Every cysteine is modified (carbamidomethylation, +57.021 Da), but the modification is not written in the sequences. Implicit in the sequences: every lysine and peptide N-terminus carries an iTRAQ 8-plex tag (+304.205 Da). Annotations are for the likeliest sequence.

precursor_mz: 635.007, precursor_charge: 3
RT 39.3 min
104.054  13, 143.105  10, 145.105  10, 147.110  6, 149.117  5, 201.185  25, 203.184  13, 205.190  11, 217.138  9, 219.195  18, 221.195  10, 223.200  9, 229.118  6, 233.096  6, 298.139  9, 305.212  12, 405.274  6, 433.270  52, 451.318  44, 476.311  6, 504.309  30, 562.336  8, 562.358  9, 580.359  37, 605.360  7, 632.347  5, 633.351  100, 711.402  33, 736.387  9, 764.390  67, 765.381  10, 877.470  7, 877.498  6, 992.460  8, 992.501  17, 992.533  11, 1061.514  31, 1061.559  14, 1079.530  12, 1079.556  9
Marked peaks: 451.318 -> y1 +K | 580.359 -> y2 +E | 711.402 -> y3 +M | 433.270 -> b1 +Q | 504.309 -> b2 +A | 633.351 -> b3 +E | 764.390 -> b4 +M | 877.470 -> b5 +L | 992.501 -> b6 +D | 1079.530 -> b7 +S | 1061.514 -> b7-H2O | 405.274 -> a1 | 476.311 -> a2 | 605.360 -> a3 | 229.118 -> internal LD | 104.054 -> imm(M) | 305.212 -> whole tag
Best candidate: QAEMLDSLMEK
Estimated probability: 99%
Modified residues: only the fixed ones; Chemical formula: C67[13C]14H139N19[15N]2O26S2; Calculated mass: 1902.0052 Da; Backbone bonds with an ion: 10 of 10; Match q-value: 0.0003; Protein match: Adenylate kinase 2, mitochondrial (AK2, A0ABI8AP21); Order not fixed by the main ion series: none

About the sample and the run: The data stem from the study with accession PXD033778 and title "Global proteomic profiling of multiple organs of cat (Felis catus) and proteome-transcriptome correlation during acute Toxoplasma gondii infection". The sample was sourced from Felis catus. The sample: time: 7 days post-infection. Proteins were proteolysed with trypsin. The mass spectrometer used for acquisition was TripleTOF 5600.